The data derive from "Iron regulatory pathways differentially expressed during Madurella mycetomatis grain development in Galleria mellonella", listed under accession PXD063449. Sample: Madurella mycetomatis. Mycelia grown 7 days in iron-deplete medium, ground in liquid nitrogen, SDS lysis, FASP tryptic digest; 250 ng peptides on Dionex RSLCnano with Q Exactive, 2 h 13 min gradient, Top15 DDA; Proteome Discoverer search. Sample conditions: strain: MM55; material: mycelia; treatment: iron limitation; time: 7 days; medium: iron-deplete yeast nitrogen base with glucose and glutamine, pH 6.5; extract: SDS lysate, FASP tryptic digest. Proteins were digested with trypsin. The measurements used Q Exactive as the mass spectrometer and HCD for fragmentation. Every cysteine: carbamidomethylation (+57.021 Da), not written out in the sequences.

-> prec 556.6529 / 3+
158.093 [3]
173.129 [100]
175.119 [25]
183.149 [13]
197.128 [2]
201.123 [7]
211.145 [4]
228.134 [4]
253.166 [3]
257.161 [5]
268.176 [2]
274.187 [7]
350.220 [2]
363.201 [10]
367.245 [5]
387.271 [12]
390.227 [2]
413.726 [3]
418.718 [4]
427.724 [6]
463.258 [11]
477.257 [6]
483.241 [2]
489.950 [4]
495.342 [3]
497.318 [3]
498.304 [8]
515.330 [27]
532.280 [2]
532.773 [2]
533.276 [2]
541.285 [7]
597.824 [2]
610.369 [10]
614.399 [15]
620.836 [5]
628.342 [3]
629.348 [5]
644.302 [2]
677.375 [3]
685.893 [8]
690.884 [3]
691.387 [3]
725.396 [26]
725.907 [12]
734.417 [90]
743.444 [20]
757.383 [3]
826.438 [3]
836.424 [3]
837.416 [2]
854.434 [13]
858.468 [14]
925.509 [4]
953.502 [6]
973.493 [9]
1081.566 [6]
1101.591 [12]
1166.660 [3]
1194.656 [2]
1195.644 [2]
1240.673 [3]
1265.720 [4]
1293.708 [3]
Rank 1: SIPIRKDDEVQIVR, very high, 99%
Molecular formula: C72H126N22O23
Precursor mass error: +0.2 ppm
Matched intensity: 80%
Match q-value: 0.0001
Organism: Madurella mycetomatis
Neutral mass: 1666.937 Da
Order taken from the database: S1-I2
Fragment matches:
m/z 173.129: a_2
m/z 734.417: y_12++
m/z 515.330: y_4
m/z 725.396: internal PIRKDD
m/z 175.119: y_1
m/z 743.444: y_6
m/z 614.399: y_5
m/z 858.468: y_7
m/z 183.149: internal IP-CO
m/z 1101.591: y_9
m/z 387.271: y_3
m/z 725.907: y_12-NH3++
m/z 463.258: b_8++
m/z 610.369: internal PIRKD
m/z 973.493: y_8
m/z 498.304: y_4-NH3
m/z 685.893: y_11++
m/z 201.123: b_2
m/z 274.187: y_2
m/z 620.836: y_10-NH3++
m/z 367.245: internal PIR
m/z 629.348: y_10++
m/z 257.161: y_2-NH3
m/z 925.509: b_8
m/z 489.950: y_12+++
m/z 211.145: internal IP
m/z 228.134: internal VQ
m/z 158.093: y_1-NH3
m/z 495.342: internal PIRK
m/z 677.375: y_11-NH3++
m/z 497.318: y_4-H2O
m/z 1240.673: y_10-NH3